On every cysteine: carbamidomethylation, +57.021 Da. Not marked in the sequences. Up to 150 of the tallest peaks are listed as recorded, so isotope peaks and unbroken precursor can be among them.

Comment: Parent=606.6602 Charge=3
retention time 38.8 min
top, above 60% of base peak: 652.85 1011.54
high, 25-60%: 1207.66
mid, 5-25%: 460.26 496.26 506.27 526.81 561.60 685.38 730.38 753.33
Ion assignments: y4 496.26 | y9 1011.54 | y9++ 506.27 | y11 +PV 1207.66 | y12++ +P 652.85
Proposed peptides:
1. DIVDAPPVPALSFSPHR (prob. 0.90)
Modified residues: none; Calculated monoisotopic mass: 1816.9472 Da; Precursor error: +6.4 ppm; Share of listed intensity explained: 80%; Backbone bonds with an ion: 4 of 16; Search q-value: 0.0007; Order taken from the database: D1-A5, P7-V8, P9-F13, S14-R17

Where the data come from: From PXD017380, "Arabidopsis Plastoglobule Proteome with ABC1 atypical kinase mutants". The sample comes from Arabidopsis thaliana. Sample details: strain: Col-0; time: 2.5 weeks growth; medium: soil, 16 hour photoperiod. Enzymatic digestion was performed using trypsin. Data were collected on Q Exactive.